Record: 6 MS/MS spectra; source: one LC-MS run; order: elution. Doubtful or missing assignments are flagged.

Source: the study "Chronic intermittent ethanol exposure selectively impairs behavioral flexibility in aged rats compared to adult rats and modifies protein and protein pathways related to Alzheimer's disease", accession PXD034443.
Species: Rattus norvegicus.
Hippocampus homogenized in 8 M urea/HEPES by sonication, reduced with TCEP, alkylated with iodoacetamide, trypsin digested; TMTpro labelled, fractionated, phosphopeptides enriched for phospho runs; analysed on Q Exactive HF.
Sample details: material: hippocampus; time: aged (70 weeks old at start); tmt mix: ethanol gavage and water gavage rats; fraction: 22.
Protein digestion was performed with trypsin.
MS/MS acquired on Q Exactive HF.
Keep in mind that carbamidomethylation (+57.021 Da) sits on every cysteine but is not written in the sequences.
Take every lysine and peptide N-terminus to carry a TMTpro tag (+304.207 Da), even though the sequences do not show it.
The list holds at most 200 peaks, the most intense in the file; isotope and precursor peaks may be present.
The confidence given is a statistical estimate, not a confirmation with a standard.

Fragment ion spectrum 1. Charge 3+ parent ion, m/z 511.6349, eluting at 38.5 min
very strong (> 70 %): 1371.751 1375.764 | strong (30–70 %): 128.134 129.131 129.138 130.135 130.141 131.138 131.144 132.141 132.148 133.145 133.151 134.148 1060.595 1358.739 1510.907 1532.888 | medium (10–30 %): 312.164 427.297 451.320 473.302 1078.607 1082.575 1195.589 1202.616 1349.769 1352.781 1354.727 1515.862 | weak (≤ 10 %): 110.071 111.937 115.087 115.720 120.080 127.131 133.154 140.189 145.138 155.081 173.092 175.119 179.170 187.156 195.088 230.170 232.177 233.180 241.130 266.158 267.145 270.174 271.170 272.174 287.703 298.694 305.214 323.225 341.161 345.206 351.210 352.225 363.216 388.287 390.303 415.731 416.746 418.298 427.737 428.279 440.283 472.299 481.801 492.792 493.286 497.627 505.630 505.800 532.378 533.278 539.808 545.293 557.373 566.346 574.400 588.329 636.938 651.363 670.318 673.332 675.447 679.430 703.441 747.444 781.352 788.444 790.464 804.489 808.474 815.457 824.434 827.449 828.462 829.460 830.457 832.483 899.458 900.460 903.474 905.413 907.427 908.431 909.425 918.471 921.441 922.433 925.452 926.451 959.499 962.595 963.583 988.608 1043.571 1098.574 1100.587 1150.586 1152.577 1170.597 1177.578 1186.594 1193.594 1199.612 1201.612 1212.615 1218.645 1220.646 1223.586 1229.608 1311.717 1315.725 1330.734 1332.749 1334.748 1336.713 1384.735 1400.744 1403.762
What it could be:
1) IREEIDK plus a sodium ion in place of a proton (+21.982 Da), site not determined, 40%
Precursor neutral mass: 1531.883 Da
Fragment ions: 127.131 (tag reporter); 128.134 (tag reporter); 129.131 (tag reporter); 129.138 (tag reporter); 130.135 (tag reporter); 130.141 (tag reporter); 131.138 (tag reporter); 131.144 (tag reporter); 132.141 (tag reporter); 132.148 (tag reporter); 133.145 (tag reporter); 133.151 (tag reporter); 133.154 (tag reporter); 134.148 (tag reporter); 287.703 (b2^2); 305.214 (whole tag); 351.210 (y3^2); 352.225 (b3^2); 390.303 (a1); 415.731 (y4^2); 416.746 (b4^2); 418.298 (b1); 451.320 (y1); 505.630 (prec-18^3); 533.278 (b6-17^2); 557.373 (b2-17); 574.400 (b2); 588.329 (y2); 675.447 (a3); 703.441 (b3); 804.489 (a4); 815.457 (b4-17); 830.457 (y4); 832.483 (b4); 959.499 (y5); 1082.575 (b6); 1098.574 (y6-17); 1532.888 (prec)

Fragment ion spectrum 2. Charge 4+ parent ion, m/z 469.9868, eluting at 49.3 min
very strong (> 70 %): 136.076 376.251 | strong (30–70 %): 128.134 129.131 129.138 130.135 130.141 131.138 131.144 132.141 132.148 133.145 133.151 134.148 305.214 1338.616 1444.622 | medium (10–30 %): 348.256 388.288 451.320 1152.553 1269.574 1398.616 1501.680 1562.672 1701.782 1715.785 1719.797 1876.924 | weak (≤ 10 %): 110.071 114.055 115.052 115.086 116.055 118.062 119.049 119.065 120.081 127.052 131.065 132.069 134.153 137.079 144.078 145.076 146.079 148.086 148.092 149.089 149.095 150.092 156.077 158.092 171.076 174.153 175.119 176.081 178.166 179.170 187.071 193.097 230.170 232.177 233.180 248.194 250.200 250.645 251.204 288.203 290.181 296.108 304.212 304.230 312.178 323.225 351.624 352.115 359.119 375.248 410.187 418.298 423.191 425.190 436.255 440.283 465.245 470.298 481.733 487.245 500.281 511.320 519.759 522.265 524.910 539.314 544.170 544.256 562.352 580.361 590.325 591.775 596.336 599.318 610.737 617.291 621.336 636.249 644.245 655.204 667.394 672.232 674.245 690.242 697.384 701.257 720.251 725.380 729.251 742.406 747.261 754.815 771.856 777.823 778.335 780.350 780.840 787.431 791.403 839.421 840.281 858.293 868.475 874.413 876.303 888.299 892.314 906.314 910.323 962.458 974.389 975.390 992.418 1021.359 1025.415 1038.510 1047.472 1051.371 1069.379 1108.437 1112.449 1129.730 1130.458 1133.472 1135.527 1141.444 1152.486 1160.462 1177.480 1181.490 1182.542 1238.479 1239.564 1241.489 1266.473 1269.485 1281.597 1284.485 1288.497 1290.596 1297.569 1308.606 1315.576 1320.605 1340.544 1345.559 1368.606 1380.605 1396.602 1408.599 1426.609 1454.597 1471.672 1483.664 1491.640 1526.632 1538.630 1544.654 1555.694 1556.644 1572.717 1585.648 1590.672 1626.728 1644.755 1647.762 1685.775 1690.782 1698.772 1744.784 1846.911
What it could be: no reliable match
Precursor neutral mass: 1875.918 Da

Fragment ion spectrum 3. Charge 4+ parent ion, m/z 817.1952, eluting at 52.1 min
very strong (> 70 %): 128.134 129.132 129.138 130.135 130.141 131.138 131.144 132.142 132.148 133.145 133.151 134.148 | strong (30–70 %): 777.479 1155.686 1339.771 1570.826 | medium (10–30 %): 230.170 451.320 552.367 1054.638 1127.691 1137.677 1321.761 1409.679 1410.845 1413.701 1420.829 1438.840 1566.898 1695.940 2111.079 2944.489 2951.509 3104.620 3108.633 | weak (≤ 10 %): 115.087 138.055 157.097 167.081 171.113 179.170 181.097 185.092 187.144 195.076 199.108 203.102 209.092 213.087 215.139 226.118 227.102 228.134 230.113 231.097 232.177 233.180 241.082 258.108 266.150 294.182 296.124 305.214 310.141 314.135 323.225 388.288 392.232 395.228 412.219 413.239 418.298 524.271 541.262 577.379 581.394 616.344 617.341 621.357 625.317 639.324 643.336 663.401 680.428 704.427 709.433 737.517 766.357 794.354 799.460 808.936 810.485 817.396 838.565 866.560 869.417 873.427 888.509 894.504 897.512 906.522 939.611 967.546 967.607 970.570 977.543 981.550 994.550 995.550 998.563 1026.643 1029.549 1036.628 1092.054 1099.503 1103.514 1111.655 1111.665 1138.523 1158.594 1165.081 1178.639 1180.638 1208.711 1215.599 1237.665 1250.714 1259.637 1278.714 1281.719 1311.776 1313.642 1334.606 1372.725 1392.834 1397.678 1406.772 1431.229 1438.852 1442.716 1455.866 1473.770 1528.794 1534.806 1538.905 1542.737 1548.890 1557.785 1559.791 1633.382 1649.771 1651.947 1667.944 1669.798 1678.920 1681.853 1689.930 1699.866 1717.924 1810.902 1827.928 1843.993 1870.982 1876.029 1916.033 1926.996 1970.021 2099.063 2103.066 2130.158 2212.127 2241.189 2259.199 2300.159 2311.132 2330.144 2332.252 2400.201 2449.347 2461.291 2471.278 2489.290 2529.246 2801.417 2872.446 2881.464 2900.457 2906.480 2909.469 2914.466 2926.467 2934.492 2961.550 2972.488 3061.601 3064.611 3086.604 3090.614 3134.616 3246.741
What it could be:
1) KETSTPSVQEPTLTETEPQTK and a sodium ion in place of a proton (+21.982 Da), position not fixed by the fragments, 90%
Precursor neutral mass: 3264.752 Da
Fragment ions: 128.134 (tag reporter); 129.132 (tag reporter); 129.138 (tag reporter); 130.135 (tag reporter); 130.141 (tag reporter); 131.138 (tag reporter); 131.144 (tag reporter); 132.142 (tag reporter); 132.148 (tag reporter); 133.145 (tag reporter); 133.151 (tag reporter); 134.148 (tag reporter); 157.097 (internal-PS-28); 167.081 (internal-PS-18); 171.113 (internal-TP-28); 181.097 (internal-TP-18); 185.092 (internal-PS); 187.144 (internal-TL-28); 199.108 (internal-TP); 203.102 (internal-ET-28); 209.092 (internal-EP-18); 213.087 (internal-ET-18); 215.139 (internal-TL); 226.118 (internal-PQ); 227.102 (internal-EP); 228.134 (internal-VQ); 230.113 (internal-QT); 231.097 (internal-ET); 258.108 (internal-QE); 305.214 (whole tag); 412.219 (internal-PSVQ); 413.239 (internal-PTLT); 451.320 (y1); 541.262 (internal-PSVQE); 552.367 (y2); 663.401 (y3-17); 680.428 (y3); 737.517 (b1); 777.479 (y4); 838.565 (a2); 866.560 (b2); 888.509 (y5-18); 906.522 (y5); 939.611 (a3); 967.607 (b3); 995.550 (b13-17^2); 1026.643 (a4); 1036.628 (b4-18); 1054.638 (b4); 1127.691 (a5); 1137.677 (b5-18); 1155.686 (b5); 1158.594 (y7); 1259.637 (y8); 1311.776 (a7); 1321.761 (b7-18); 1339.771 (b7); 1372.725 (y9); 1410.845 (a8); 1420.829 (b8-18); 1438.840 (b8); 1473.770 (y10); 1538.905 (a9); 1548.890 (b9-18); 1566.898 (b9); 1570.826 (y11); 1633.382 (prec^2); 1667.944 (a10); 1678.920 (b10-17); 1681.853 (y12-18); 1695.940 (b10); 1699.866 (y12); 1810.902 (y13-17); 1827.928 (y13); 1876.029 (b12-18); 1926.996 (y14); 2111.079 (y16); 2212.127 (y17); 2241.189 (b15-18); 2259.199 (b15); 2400.201 (y19); 2461.291 (a17); 2471.278 (b17-18); 2489.290 (b17); 2529.246 (y20)

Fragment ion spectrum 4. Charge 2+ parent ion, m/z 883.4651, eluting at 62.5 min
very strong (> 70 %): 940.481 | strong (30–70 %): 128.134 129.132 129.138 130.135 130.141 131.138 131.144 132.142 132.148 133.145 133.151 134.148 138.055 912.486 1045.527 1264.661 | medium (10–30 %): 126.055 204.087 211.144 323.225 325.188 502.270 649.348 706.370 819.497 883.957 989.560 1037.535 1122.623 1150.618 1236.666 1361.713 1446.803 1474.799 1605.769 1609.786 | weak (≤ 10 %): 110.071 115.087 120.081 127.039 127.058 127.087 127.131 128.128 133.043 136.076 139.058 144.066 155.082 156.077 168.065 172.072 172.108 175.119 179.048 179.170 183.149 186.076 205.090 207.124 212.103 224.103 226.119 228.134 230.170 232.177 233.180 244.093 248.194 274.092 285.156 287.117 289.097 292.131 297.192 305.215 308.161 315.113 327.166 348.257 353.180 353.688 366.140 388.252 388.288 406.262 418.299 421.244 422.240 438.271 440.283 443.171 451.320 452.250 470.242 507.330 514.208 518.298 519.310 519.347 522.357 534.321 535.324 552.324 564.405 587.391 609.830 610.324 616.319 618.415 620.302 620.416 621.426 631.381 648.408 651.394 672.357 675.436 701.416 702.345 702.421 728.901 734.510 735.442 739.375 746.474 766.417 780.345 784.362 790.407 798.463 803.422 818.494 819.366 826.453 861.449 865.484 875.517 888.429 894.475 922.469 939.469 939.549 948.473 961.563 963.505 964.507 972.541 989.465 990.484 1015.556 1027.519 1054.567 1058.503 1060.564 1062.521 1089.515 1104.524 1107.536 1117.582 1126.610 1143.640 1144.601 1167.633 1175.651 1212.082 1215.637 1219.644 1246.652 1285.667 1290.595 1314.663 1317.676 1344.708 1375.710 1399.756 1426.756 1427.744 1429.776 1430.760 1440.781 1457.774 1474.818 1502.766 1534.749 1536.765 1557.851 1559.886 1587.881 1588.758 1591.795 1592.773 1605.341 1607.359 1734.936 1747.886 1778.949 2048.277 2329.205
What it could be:
1) TQDGPHPINPLIC, 99%
Monoisotopic mass: 1764.9153 Da; Mass error: +0.2 ppm; Bonds covered: 12 of 12; Precursor neutral mass: 1764.916 Da
Fragment ions: 110.071 (Imm-H); 127.087 (internal-GP-28); 127.131 (tag reporter); 128.128 (tag reporter); 128.134 (tag reporter); 129.132 (tag reporter); 129.138 (tag reporter); 130.135 (tag reporter); 130.141 (tag reporter); 131.138 (tag reporter); 131.144 (tag reporter); 132.142 (tag reporter); 132.148 (tag reporter); 133.043 (Imm-C(cam)); 133.145 (tag reporter); 133.151 (tag reporter); 134.148 (tag reporter); 155.082 (internal-GP); 179.048 (y1); 183.149 (internal-PI-28); 211.144 (internal-PI); 212.103 (internal-NP); 228.134 (internal-IN); 244.093 (internal-QD); 292.131 (y2); 305.215 (whole tag); 325.188 (internal-PIN); 406.262 (b1); 422.240 (internal-PINP); 438.271 (internal-INPL); 502.270 (y4); 534.321 (b2); 535.324 (internal-PINPL); 616.319 (y5); 648.408 (internal-PINPLI); 649.348 (b3); 672.357 (b10-18^2); 706.370 (b4); 728.901 (b11-18^2); 803.422 (b5); 826.453 (y7); 912.486 (a6); 922.469 (b6-18); 940.481 (b6); 963.505 (y8); 1037.535 (b7); 1060.564 (y9); 1117.582 (y10); 1122.623 (a8); 1150.618 (b8); 1236.666 (a9); 1246.652 (b9-18); 1264.661 (b9); 1361.713 (b10); 1446.803 (a11); 1457.774 (b11-17); 1474.799 (b11); 1559.886 (a12); 1587.881 (b12)

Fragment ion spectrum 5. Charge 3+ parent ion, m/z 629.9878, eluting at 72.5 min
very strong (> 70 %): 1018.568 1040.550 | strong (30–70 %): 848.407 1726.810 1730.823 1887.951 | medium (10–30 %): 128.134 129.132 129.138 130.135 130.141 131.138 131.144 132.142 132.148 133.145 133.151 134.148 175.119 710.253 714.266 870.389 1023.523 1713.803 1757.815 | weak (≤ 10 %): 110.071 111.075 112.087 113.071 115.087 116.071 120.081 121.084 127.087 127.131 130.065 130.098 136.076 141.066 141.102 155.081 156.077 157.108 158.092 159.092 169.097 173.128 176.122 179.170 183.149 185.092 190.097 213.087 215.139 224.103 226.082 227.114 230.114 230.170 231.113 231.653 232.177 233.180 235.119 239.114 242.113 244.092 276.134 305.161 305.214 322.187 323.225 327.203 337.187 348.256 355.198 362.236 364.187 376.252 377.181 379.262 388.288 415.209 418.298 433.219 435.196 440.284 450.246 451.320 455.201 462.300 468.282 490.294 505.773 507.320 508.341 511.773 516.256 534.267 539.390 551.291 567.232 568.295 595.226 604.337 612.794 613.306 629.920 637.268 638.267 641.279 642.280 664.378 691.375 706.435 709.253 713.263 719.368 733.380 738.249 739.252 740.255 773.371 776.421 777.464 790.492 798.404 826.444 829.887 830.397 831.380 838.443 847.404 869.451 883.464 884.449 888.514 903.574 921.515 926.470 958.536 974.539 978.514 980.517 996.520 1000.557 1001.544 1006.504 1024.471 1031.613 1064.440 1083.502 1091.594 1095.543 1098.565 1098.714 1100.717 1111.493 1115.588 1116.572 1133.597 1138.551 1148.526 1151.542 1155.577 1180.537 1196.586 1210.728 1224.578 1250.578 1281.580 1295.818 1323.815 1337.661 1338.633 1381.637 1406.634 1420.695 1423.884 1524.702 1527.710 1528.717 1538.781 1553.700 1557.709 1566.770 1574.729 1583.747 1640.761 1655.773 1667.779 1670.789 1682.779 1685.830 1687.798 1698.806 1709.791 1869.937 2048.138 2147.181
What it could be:
1) GQNEDPGSLLTQFR plus a sodium ion in place of a proton (+21.982 Da), site not determined, 90%
Precursor neutral mass: 1886.942 Da
Fragment ions: 112.087 (Imm-R-17); 120.081 (Imm-F); 121.084 (Imm-F+i); 127.131 (tag reporter); 128.134 (tag reporter); 129.132 (tag reporter); 129.138 (tag reporter); 130.135 (tag reporter); 130.141 (tag reporter); 131.138 (tag reporter); 131.144 (tag reporter); 132.142 (tag reporter); 132.148 (tag reporter); 133.145 (tag reporter); 133.151 (tag reporter); 134.148 (tag reporter); 157.108 (y1-18); 158.092 (y1-17); 175.119 (y1); 176.122 (y1+i); 224.103 (internal-PGS-18); 242.113 (internal-PGS); 305.161 (y2-17); 305.214 (whole tag); 322.187 (y2); 355.198 (internal-PGSL); 362.236 (b1); 377.181 (internal-TQF); 433.219 (y3-17); 450.246 (y3); 462.300 (a2); 468.282 (internal-PGSLL); 490.294 (b2); 534.267 (y4-17); 551.291 (y4); 604.337 (b3); 664.378 (y5); 733.380 (b4); 777.464 (y6); 870.389 (b5); 921.515 (y8); 1000.557 (y9-18); 1001.544 (y9-17); 1018.568 (y9); 1024.471 (b7); 1083.502 (a8); 1111.493 (b8); 1138.551 (y10-17); 1155.577 (y10); 1196.586 (a9); 1224.578 (b9); 1337.661 (b10); 1381.637 (y12-17); 1420.695 (b11-18); 1538.781 (a12); 1566.770 (b12); 1887.951 (prec)

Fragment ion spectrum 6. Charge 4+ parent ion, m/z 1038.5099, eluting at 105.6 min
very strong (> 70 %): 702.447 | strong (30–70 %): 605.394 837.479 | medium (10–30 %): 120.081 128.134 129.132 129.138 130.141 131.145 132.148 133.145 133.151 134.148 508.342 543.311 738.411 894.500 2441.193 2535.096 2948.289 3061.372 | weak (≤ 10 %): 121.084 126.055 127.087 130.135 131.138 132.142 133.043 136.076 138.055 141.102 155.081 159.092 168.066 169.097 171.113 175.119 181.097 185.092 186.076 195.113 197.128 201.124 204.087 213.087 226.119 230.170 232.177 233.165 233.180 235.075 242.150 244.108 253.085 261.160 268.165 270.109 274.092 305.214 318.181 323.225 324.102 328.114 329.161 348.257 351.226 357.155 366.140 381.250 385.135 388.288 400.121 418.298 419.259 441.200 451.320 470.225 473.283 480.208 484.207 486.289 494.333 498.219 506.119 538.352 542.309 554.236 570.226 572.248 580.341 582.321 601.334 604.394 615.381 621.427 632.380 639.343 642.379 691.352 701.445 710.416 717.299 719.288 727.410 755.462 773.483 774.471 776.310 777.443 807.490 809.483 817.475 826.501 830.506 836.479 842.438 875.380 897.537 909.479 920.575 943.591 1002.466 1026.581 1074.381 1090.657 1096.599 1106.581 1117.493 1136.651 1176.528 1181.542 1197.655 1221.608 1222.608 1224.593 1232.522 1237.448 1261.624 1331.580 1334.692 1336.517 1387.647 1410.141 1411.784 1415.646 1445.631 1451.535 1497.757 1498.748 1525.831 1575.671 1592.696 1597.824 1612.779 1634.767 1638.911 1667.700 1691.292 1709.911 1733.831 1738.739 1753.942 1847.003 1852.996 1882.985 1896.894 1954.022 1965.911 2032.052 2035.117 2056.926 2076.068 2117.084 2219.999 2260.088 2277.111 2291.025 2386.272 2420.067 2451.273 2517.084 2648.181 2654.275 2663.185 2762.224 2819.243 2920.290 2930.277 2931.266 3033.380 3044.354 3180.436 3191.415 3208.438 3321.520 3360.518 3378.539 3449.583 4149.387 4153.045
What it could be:
1) NYGVVGPDDLYDVYCYAEDLNGELFLGAPPGK, carrying a sodium ion in place of a proton (+21.982 Da) at an undetermined site, 90%
Precursor neutral mass: 4150.010 Da
Fragment ions: 120.081 (Imm-F); 121.084 (Imm-F+i); 127.087 (internal-GP-28); 128.134 (tag reporter); 129.132 (tag reporter); 129.138 (tag reporter); 130.135 (tag reporter); 130.141 (tag reporter); 131.138 (tag reporter); 131.145 (tag reporter); 132.142 (tag reporter); 132.148 (tag reporter); 133.043 (Imm-C(cam)); 133.145 (tag reporter); 133.151 (tag reporter); 134.148 (tag reporter); 136.076 (Imm-Y); 141.102 (internal-AP-28); 155.081 (internal-GP); 169.097 (internal-AP); 171.113 (internal-LG); 185.092 (internal-PD-28); 195.113 (internal-PP); 213.087 (internal-PD); 226.119 (internal-GAP); 233.165 (internal-LF-28); 242.150 (internal-LGA); 261.160 (internal-LF); 270.109 (internal-GPD); 305.214 (whole tag); 318.181 (internal-FLG); 324.102 (internal-YC); 328.114 (internal-PDD); 385.135 (internal-GPDD); 419.259 (b1); 441.200 (internal-PDDL); 451.320 (y1); 508.342 (y2); 582.321 (b2); 605.394 (y3); 639.343 (b3); 702.447 (y4); 710.416 (a4); 738.411 (b4); 773.483 (y5); 809.483 (a5); 830.506 (y6); 837.479 (b5); 894.500 (b6); 943.591 (y7); 1090.657 (y8); 1106.581 (b8); 1221.608 (b9); 1334.692 (b10); 1497.757 (b11); 1634.767 (b12); 1733.831 (b13); 1896.894 (b14); 2056.926 (b15); 2219.999 (b16); 2291.025 (b17); 2420.067 (b18); 2517.084 (b19-18); 2535.096 (b19); 2648.181 (b20); 2654.275 (y21); 2762.224 (b21); 2819.243 (b22); 2920.290 (a23); 2930.277 (b23-18); 2931.266 (b23-17); 2948.289 (b23); 3033.380 (a24); 3044.354 (b24-17); 3061.372 (b24); 3180.436 (a25); 3191.415 (b25-17); 3208.438 (b25); 3321.520 (b26); 3360.518 (b27-18); 3378.539 (b27); 3449.583 (b28)